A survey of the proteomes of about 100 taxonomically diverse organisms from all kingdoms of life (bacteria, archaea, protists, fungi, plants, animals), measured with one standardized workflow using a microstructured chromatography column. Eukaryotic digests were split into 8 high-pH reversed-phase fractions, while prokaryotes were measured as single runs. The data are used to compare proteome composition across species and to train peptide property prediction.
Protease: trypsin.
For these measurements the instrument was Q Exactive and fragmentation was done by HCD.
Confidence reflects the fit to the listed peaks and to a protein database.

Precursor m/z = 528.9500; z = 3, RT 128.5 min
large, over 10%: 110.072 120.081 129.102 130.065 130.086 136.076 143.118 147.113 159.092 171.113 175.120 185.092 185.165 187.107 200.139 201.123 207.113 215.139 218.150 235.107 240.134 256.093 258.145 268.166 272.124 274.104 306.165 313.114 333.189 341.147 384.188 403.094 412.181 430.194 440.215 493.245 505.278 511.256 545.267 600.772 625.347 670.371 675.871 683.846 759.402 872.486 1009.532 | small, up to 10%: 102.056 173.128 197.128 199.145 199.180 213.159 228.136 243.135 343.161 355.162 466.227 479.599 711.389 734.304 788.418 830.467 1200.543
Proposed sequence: YAEIVHLTLPDGTR
Probability correct: 99%
Molecular formula: C71H113N19O22 | Calculated monoisotopic mass: 1583.8308 Da | Precursor error: -1.6 ppm | Backbone bonds with an ion: 8 of 13 | Observed mass: 1583.828 Da | Stretches of unproven order: E3-V5, T8-L9, P10-D11, G12-T13
Assigned peaks: 136.076 immonium Y, 207.113 a2, 110.072 immonium H, 545.267 y5, 175.120 y1, 759.402 y7, 505.278 y9 2+, 872.486 y8, 235.107 b2, 333.189 y3, 1009.532 y9, 274.104 int(DGT), 256.093 int(DGT-H2O), 675.871 y12 2+, 711.389 y13 2+, 102.056 immonium E